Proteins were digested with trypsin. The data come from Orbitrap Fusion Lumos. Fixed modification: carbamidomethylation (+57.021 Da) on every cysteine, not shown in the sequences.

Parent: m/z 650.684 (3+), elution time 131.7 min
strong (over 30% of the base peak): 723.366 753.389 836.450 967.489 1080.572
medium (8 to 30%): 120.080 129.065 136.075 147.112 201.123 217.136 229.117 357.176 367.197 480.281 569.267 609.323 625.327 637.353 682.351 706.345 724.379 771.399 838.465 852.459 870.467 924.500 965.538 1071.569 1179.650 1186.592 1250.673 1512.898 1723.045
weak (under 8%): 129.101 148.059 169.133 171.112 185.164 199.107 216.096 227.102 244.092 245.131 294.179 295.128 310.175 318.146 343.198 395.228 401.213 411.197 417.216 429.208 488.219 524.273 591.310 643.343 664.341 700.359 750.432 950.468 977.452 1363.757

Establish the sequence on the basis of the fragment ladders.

The uncharged mass of the precursor at m/z 650.684 (3+) is 1949.030 Da.

Here is the y series, read from the C-terminus and starting from water plus a proton (19.018):
y1 147.112: +128.094 = K
y2 310.175: +163.063 = Y
y3 367.197: +57.022 = G
y4 480.281: +113.084 = L/I
y5 609.323: +129.042 = E
y6 723.366: +114.043 = N
y7 836.450: +113.084 = L/I
y8 967.489: +131.039 = M
y9 1080.572: +113.083 = L/I
y10 1179.650: +99.078 = V
y11 1250.673: +71.023 = A
y12 1363.757: +113.084 = L/I
End of the y ladder to MH+: 586.28 = residues left unassigned

For the b series, read from the N-terminus and start from a proton (1.007):
b 129.065: +128.058 = a gap that could be Q, or A + G
b 216.096: +87.031 = S
b 429.208: +213.112 = a gap that could be G + R, or N + V
b 700.359: +271.151 = residues left unassigned
b 771.399: +71.040 = A
b 870.467: +99.068 = V

Across the two ladders, b 429.208 to the complement of y 1363.757: 158.08 = a gap that could be A + S, or G + T

Together the steps give <128.058>S<213.112><158.08>LAVLMLNELGYK, with each open stretch written as its mass. L is written for L/I.

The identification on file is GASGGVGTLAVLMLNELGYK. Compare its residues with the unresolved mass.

GA weighs 128.059, for the gap of 128.058.
GGV weighs 213.111, for the gap of 213.112.
GT weighs 158.069, for the gap of 158.08.
Its calculated mass is 1949.029 Da, and the precursor gives 1949.030.

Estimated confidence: near certain
Peak identities: [(129.065, "b2"), (129.101, "y1-H2O"), (136.075, "imm. Y"), (147.112, "y1"), (171.112, "AV internal"), (216.096, "b3"), (217.136, "LM-CO internal"), (244.092, "NE internal"), (245.131, "LM internal"), (310.175, "y2"), (343.198, "GTLA internal"), (357.176, "LNE internal"), (367.197, "y3"), (401.213, "a6"), (411.197, "b6-H2O"), (429.208, "b6"), (480.281, "y4"), (488.219, "MLNE internal"), (569.267, "b8-H2O"), (591.310, "y5-H2O"), (609.323, "y5"), (682.351, "b9-H2O"), (700.359, "b9"), (706.345, "y6-NH3"), (723.366, "y6"), (753.389, "b10-H2O"), (771.399, "b10"), (836.450, "y7"), (852.459, "b11-H2O"), (870.467, "b11"), (950.468, "y8-NH3"), (965.538, "b12-H2O"), (967.489, "y8"), (1080.572, "y9"), (1179.650, "y10"), (1250.673, "y11"), (1363.757, "y12")]